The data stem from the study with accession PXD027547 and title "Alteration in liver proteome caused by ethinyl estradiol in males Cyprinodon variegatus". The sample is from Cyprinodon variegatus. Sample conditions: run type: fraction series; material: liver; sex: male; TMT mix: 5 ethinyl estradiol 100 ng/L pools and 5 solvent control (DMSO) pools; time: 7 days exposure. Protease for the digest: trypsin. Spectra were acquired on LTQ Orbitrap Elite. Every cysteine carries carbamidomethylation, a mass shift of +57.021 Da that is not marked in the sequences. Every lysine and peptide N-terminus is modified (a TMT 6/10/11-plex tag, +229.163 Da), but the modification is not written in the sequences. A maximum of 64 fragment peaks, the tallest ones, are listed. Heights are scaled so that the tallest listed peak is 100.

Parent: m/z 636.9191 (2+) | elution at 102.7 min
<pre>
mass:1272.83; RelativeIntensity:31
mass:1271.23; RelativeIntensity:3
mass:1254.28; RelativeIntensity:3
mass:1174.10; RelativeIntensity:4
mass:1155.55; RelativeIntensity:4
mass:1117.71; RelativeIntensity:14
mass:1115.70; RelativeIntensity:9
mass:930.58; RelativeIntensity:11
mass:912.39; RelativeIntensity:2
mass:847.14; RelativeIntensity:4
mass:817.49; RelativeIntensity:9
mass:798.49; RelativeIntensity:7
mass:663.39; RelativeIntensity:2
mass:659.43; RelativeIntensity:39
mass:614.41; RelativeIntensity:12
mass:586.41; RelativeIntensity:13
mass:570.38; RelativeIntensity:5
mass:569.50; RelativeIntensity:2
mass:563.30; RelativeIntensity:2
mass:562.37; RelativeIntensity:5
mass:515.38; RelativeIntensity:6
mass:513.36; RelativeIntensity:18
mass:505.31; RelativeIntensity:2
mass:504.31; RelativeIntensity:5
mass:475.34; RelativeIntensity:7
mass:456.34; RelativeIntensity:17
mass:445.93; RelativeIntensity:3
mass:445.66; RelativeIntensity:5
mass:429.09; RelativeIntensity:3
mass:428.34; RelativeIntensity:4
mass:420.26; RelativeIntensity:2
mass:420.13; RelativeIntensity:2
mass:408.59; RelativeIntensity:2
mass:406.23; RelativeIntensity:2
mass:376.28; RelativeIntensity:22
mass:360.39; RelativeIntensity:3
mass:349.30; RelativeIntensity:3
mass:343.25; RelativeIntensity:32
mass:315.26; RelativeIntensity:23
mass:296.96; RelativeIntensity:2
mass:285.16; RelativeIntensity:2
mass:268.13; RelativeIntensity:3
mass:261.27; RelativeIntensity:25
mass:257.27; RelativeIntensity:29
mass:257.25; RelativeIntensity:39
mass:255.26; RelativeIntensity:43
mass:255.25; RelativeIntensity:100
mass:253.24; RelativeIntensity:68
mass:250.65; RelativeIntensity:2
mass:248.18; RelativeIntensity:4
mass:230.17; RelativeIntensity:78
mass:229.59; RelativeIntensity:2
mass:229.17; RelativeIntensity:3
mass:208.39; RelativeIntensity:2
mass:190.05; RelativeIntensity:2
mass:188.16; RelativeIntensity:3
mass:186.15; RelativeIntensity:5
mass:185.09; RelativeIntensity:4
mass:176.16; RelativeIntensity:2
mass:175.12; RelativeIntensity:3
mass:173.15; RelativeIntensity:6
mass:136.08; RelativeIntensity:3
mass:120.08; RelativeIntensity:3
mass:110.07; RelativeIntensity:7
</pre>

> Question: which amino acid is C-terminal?
Lysine (K)

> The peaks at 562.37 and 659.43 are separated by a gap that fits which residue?
The separation is 97.06, consistent with proline (P) at residue mass 97.05.

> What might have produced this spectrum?
LLGTPSVK
P(correct): 99%
Could also be: none

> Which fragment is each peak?
230.17 = intact tag | 315.26 = a1 | 343.25 = b1 | 376.28 = y1 | 428.34 = a2 | 456.34 = b2 | 475.34 = y2 | 513.36 = b3 | 562.37 = y3 | 586.41 = a4 | 614.41 = b4 | 659.43 = y4 | 798.49 = b6 | 817.49 = y6 | 930.58 = y7 | 1272.83 = parent